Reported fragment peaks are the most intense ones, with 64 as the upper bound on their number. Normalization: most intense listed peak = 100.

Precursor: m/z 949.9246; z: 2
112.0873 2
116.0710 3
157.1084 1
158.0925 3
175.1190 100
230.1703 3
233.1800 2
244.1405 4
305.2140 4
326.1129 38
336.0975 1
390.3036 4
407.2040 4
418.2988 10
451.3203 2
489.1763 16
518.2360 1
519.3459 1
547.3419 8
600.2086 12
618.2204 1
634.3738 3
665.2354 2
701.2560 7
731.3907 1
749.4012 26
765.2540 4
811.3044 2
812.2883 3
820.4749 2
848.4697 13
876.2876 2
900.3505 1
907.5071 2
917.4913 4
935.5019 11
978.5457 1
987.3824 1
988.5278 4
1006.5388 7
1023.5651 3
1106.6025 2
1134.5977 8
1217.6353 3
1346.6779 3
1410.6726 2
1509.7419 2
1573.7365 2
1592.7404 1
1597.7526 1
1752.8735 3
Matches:
1. (tmtpro)-LESDVSAQM(ox)EYC(triox)R	high
Modifications: a TMTpro tag on the N-terminus, oxidation on M9 and trioxidation on C12
Precursor error: -0.6 ppm
Explained intensity: 90%
Backbone bonds with an ion: 12 of 12
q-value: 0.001
Protein match: Fibrinogen beta chain (FGB, P02675)
Species: Homo sapiens
Observed mass: 1897.835 Da
Fragment ions:
  175.1190 y1
  326.1129 y2
  489.1763 y3
  618.2204 y4
  765.2540 y5
  418.2988 b1
  547.3419 b2
  634.3738 b3
  749.4012 b4
  848.4697 b5
  935.5019 b6
  1006.5388 b7
  1134.5977 b8
  1410.6726 b10
  1573.7365 b11
  157.1084 y1-H2O
  158.0925 y1-NH3
  600.2086 y4-H2O
  701.2560 y5-CH4SO
  876.2876 y6-NH3
  900.3505 y7-CH4SO
  987.3824 y8-CH4SO
  731.3907 b4-H2O
  917.4913 b6-H2O
  988.5278 b7-H2O
  1217.6353 b9-CH4SO
  1346.6779 b10-CH4SO
  1509.7419 b11-CH4SO
  390.3036 a1
  519.3459 a2
  820.4749 a5
  907.5071 a6
  978.5457 a7
  1106.6025 a8
  112.0873 R-NH3 immonium
  305.2140 cleaved tag

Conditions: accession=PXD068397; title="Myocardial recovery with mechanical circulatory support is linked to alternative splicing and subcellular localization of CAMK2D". Material from Homo sapiens was analysed. Heart tissue reduced/alkylated (TCEP, chloroacetamide), SP3 Lys-C/trypsin digestion, TiO2 then Fe-NTA phosphopeptide enrichment, TMTpro labelling, high-pH reversed-phase fractionation into 12 fractions, nanoLC C18 on Q Exactive HF-X, DDA top15 HCD. Digestion: trypsin. These spectra were measured on Q Exactive HF-X. Peaks come from MaxQuant's processed lists, in which most multiply charged fragments are given as 1+.